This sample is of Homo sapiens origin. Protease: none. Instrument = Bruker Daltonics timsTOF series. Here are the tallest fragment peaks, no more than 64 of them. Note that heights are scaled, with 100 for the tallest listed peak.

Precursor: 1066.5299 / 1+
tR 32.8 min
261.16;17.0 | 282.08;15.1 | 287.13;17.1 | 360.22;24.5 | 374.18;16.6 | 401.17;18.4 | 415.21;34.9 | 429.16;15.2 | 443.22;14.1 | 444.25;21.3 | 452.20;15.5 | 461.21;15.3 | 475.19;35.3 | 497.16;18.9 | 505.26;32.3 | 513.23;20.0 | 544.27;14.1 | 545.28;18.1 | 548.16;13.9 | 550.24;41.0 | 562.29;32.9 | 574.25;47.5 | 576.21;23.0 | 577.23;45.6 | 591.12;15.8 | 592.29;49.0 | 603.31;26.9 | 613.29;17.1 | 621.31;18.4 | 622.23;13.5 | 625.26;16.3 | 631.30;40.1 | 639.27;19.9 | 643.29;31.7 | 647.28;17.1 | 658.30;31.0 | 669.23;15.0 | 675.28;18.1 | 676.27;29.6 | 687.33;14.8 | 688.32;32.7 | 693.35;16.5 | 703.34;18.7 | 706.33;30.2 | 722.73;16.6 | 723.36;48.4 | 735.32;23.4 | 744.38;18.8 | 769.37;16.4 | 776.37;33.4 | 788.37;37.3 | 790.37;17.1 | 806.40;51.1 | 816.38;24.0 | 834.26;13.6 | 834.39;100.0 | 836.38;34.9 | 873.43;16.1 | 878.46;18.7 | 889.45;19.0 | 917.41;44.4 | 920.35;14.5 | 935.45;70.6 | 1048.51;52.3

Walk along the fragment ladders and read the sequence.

The precursor has m/z 1066.5299 and charge 1+, which gives a neutral mass of 1065.523 Da.

y ions read from the C-terminal end; the starting point is water plus a proton (19.018):
y(n) 505.26: +486.24 = residues left unassigned
y(n) 592.29: +87.03 = S
y(n) 806.40: +214.11 = a gap, perhaps D + V
The last y ion falls 260.13 short of MH+, which corresponds to a gap, perhaps L/I + M(+15.99), or P + Y

b series, reading in from the N-terminus, initial value a proton (1.007):
b2 261.16: +260.15 = a gap, perhaps F + L/I
b3 360.22: +99.06 = V
b5 562.29: +202.07 = a gap, perhaps A + M, or C + V, or D + S
b7 706.33: +144.04 = a gap, perhaps G + S
b8 834.39: +128.06 = Q
b9 935.45: +101.06 = T
Taking water and the last b ion from MH+ leaves 113.07 = L/I

b 360.22 plus y 592.29 differs from the neutral mass plus two protons by 115.03 = D

That gives [gap 260.15]VDS[gap 144.04]QTL; these steps do not settle the rest. Any L could be I.

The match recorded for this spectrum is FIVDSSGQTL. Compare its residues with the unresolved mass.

The gap of 260.15 is FI, calculated 260.152.
The gap of 144.04 is SG, calculated 144.053.
The peptide's calculated mass is 1065.534 Da.

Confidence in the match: 99%
Peak labels: y5 = 505.26, y6 +S = 592.29, y8 +VD = 806.40, b2 +FI = 261.16, b3 +V = 360.22, b5 +DS = 562.29, b7 +SG = 706.33, b8 +Q = 834.39, b9 +T = 935.45, y8-H2O = 788.37, b5-H2O = 544.27, b6-H2O = 631.30, b7-H2O = 688.32, b8-H2O = 816.38, b9-H2O = 917.41, precursor-H2O = 1048.51, int(GQT) = 287.13